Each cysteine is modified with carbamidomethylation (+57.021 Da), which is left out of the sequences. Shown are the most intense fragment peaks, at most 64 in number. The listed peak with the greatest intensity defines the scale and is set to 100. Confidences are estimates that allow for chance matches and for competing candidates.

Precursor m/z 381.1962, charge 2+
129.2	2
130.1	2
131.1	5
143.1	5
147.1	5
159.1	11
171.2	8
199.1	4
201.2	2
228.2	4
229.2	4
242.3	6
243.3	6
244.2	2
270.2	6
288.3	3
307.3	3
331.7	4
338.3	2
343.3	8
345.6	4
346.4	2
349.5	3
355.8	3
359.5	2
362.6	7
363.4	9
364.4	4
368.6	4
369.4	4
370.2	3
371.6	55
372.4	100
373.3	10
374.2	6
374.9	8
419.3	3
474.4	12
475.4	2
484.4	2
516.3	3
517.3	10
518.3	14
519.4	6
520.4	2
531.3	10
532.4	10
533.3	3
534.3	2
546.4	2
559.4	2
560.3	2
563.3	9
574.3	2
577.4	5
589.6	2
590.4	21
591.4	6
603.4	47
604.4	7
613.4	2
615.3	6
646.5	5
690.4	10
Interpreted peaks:
147.1  y1 +K
343.3  y3 +PV
474.4  y4 +M
603.4  y5 +E
690.4  y6 +S
159.1  b2 +AS
288.3  b3 +E
419.3  b4 +M
516.3  b5 +P
615.3  b6 +V
129.2  y1-H2O
228.2  y2-H2O
229.2  y2-NH3
270.2  b3-H2O
131.1  a2
372.4  precursor-H2O++
475.4  y4 isotope
604.4  y5 isotope
Putative IDs:
* ASEMPVK [0.99]
PTMs: none
Elemental formula: C32H56N8O11S
Calculated monoisotopic mass: 760.3789 Da
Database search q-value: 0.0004
Protein: Uncharacterized protein (A0A8W8HW99)
Taxon: Magallana gigas
Measured neutral mass: 760.378 Da

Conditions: Derived from Magallana gigas. Sample conditions: material: gill mitochondria; extract: phosphoprotein-enriched mitochondrial proteins. Protease used: trypsin. Fragments were measured at unit resolution, so match them within 0.5 m/z.